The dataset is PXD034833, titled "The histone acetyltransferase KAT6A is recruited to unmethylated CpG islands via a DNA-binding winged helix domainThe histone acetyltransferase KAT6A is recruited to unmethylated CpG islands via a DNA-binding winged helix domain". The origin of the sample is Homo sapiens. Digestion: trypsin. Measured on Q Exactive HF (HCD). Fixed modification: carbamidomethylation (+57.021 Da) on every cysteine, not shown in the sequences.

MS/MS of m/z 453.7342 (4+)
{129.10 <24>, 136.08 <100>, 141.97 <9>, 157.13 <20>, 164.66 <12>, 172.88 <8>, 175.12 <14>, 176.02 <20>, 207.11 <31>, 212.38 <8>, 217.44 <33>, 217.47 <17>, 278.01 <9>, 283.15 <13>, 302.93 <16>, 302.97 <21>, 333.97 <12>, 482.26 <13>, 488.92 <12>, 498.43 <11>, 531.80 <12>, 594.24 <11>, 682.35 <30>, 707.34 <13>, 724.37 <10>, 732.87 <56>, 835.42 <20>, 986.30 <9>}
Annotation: 175.12 -> y1 +R; 594.24 -> y4 +CMQ; 707.34 -> y5 +I; 835.42 -> y6 +K; 482.26 -> y7^2+ +K; 531.80 -> y8^2+ +V; 682.35 -> y11^2+ +GDE; 732.87 -> y12^2+ +T; 488.92 -> y12^3+; 207.11 -> a2; 136.08 -> immonium Y
What it could be:
- YALTGDEVKKICMQR: 99%
Calculated monoisotopic mass: 1810.9070 Da
Explained intensity: 55%
Backbone bonds with an ion: 8 of 14